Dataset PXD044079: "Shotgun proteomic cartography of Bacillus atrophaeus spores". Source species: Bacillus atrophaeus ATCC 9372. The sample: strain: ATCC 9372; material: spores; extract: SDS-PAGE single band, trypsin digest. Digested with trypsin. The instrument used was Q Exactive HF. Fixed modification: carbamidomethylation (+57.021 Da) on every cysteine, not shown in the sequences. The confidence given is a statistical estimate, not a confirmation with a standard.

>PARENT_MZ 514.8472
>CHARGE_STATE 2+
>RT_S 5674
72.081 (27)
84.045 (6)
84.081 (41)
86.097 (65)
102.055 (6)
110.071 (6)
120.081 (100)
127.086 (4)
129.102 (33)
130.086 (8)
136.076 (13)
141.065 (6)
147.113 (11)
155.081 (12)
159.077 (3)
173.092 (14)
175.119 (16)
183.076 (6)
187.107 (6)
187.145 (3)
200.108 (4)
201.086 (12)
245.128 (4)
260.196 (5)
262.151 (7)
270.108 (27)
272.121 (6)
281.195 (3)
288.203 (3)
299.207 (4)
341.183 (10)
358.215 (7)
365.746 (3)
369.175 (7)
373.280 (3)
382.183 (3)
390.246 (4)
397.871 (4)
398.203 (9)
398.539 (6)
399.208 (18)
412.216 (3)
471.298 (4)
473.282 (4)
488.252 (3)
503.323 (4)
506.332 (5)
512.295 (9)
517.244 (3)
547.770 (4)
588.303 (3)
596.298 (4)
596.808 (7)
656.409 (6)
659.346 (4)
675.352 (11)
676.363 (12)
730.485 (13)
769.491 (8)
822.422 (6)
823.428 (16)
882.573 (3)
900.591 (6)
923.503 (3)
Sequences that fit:
1) KGLPFLLLK, 0.99
Elemental formula: C52H89N11O10
Calculated monoisotopic mass: 1027.6794 Da
Error: +0.4 ppm
Bond coverage: 5 of 8
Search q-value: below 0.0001
Stretches of unproven order: G2-L3, P4-L6
Labelled peaks:
immonium F	120.081
immonium L/I	86.097
immonium K-NH3	84.081
y1-H2O	129.102
y6	730.485
y1	147.113
b7	769.491
y1-NH3	130.086
y8	900.591
b6	656.409
y2	260.196
parent-NH3 2+	506.332
LPFL internal	471.298
b3	299.207
b3-H2O	281.195
y6 2+	365.746
b8	882.573
y3	373.280
Probable second peptide in the scan: EAFPGDVFYLHSR (3+), giving y1 175.119, b2 201.086, y2 262.151, y3 399.208, y4 512.295, y5 675.352, y6 822.422